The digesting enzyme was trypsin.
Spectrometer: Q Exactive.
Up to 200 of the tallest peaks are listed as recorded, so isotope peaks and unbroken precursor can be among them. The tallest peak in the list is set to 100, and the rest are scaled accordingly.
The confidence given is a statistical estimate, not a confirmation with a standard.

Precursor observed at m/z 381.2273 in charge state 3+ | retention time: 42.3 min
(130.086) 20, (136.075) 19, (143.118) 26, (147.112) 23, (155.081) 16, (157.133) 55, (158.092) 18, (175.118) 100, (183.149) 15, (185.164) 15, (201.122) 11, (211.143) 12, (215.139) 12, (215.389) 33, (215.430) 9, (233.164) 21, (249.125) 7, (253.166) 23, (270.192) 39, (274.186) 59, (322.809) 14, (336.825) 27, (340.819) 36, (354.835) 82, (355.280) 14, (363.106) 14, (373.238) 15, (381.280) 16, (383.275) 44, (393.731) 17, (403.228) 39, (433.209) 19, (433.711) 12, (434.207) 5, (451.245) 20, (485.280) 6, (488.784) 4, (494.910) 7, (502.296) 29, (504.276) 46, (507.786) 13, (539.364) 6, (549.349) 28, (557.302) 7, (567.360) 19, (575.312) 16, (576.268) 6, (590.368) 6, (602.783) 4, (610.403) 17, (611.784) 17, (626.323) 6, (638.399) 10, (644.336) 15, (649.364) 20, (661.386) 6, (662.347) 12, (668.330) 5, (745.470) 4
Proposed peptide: LRIPSATEVR, probability 99%
Modifications: none
Monoisotopic mass: 1140.6615 Da
Mass error: -1.3 ppm
Share of listed intensity explained: 44%
Backbone bonds with an ion: 8 of 9
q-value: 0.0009
Order not shown by the fragments: L1-R2
Identified fragments: 158.092 = y1-NH3; 175.118 = y1; 183.149 = internal-IP-CO; 211.143 = internal-IP; 253.166 = b2-NH3; 270.192 = b2; 274.186 = y2; 355.280 = a3; 383.275 = b3; 403.228 = y3; 504.276 = y4; 539.364 = a5; 549.349 = b5-H2O; 557.302 = y5-H2O; 567.360 = b5; 575.312 = y5; 610.403 = a6; 638.399 = b6; 644.336 = y6-H2O; 662.347 = y6